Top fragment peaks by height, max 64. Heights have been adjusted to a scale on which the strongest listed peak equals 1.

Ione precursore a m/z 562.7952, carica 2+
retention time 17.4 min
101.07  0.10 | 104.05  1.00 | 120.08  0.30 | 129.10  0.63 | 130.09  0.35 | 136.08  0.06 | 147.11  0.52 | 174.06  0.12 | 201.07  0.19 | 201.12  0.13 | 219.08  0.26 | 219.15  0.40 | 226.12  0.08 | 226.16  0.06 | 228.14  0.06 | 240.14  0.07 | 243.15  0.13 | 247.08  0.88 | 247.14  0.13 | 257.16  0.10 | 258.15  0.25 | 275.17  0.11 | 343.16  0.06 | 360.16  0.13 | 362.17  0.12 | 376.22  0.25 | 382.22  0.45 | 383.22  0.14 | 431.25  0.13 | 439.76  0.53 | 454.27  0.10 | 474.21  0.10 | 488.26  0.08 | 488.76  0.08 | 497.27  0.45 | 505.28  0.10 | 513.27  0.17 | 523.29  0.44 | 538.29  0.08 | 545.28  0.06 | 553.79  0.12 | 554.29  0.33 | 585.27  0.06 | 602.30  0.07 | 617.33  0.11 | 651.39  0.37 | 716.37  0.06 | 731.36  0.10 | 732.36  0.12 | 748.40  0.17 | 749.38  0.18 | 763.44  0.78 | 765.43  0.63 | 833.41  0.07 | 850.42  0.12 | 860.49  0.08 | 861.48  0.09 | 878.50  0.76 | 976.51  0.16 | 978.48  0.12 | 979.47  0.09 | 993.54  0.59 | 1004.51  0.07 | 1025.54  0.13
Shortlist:
1. MDLNKFTQK (99%)
Chemical formula: C49H81N13O15S | Theoretical neutral mass: 1123.5696 Da | Share of listed intensity explained: 68% | Cleavages seen: 8 of 8 | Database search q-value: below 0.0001 | Observed mass: 1123.576 Da
Ion assignments:
- y(1), 147.11
- y(2), 275.17
- y(3), 376.22
- y(4), 523.29
- y(5), 651.39
- y(6), 765.43
- y(6)^2, 383.22
- y(7)^2, 439.76
- y(8), 993.54
- y(8)^2, 497.27
- b(2), 247.08
- b(3), 360.16
- b(4), 474.21
- b(5), 602.30
- b(7), 850.42
- b(8), 978.48
- y(1)-H2O, 129.10
- y(1)-NH3, 130.09
- y(2)-H2O, 257.16
- y(2)-NH3, 258.15
- y(4)-H2O, 505.28
- y(6)-NH3, 748.40
- y(7)-NH3, 861.48
- y(7)-NH3^2, 431.25
- y(8)-NH3, 976.51
- y(8)-NH3^2, 488.76
- b(5)-NH3, 585.27
- b(6)-H2O, 731.36
- a(2), 219.08
- precursor-H2O^2, 553.79
- precursor-NH3^2, 554.29
- int LN, 228.14
- int NK, 243.15
- int DLN, 343.16
- imm. Q, 101.07
- imm. M, 104.05
- imm. F, 120.08
Further peaks fit a co-eluting peptide: VFDPKEVYK, 2+, precursor 562.81. Ions: b(2) 247.14, b(3) 362.17, y(4) 538.29, b(6) 716.37, y(6) 763.44, y(8) 1025.54

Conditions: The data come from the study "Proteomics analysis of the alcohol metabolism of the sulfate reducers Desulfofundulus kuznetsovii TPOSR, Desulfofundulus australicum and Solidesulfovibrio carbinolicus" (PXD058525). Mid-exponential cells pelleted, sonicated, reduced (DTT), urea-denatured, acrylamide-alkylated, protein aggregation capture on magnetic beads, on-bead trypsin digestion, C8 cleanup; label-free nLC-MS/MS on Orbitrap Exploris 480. Sample conditions: material: cells; genotype: wild type; treatment: electron donor: ethanol; dose: 20 mM; medium: sulfate basal medium with cobalt and vitamin B12; time: mid-exponential phase. Digestion enzyme: trypsin. Fragmentation by HCD; spectra measured on Orbitrap Exploris 480.